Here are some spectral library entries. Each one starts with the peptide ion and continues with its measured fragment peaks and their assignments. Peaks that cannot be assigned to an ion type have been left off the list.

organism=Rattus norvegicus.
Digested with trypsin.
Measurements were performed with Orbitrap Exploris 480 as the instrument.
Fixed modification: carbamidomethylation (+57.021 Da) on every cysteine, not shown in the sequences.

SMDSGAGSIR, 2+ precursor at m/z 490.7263
175.119 706 y1
191.085 570 a2
219.080 166 b2
432.255 114 y4
560.315 207 y6
647.347 414 y7
762.374 999 y8
Confidence: 0.99